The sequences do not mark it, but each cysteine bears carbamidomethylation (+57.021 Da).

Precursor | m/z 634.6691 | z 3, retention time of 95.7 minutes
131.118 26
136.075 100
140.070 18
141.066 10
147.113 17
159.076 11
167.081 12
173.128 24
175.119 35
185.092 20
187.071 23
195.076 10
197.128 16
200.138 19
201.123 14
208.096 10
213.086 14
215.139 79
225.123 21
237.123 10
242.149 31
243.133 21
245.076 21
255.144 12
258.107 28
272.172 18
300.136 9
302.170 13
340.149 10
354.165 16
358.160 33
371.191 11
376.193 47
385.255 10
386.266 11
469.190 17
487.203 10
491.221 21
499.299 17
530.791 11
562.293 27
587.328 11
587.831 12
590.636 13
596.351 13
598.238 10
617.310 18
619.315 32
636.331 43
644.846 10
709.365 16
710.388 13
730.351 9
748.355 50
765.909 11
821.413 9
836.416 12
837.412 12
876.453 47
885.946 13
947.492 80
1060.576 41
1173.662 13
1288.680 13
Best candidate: IQELEDLLAKEKDNSR as its M+1 isotope - good
Mods: none
Explained intensity: 60%
Organism: Homo sapiens
Precursor neutral mass: 1900.985 Da (M+1 peak)
Ions assigned: 175.119 y1+; 200.138 internal AK; 215.139 internal EL-CO; 225.123 b2-NH3+; 242.149 b2+; 243.133 internal EL; 245.076 internal ED; 258.107 internal QE; 340.149 internal LED-H2O; 354.165 b3-NH3+; 358.160 internal LED; 371.191 b3+; 376.193 y3+; 487.203 internal ELED; 491.221 y4+; 530.791 y9++; 587.328 y10++; 587.831 y10++ isotope; 619.315 y5+; 636.331 y11-NH3++; 644.846 y11++; 709.365 y12++; 730.351 y6-H2O+; 748.355 y6+; 765.909 y13++; 821.413 y14-H2O++; 876.453 y7+; 885.946 y15-NH3++; 947.492 y8+; 1060.576 y9+; 1173.662 y10+; 1288.680 y11+

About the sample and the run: Species: Homo sapiens. Conditions of this sample: material: colon mucosa biopsy; clinical group: rheumatoid arthritis, gastrointestinal healthy; method: label-free LC-MS/MS, Q Exactive Plus, positive DDA. Protease used: trypsin. The experiment used HCD for fragmentation.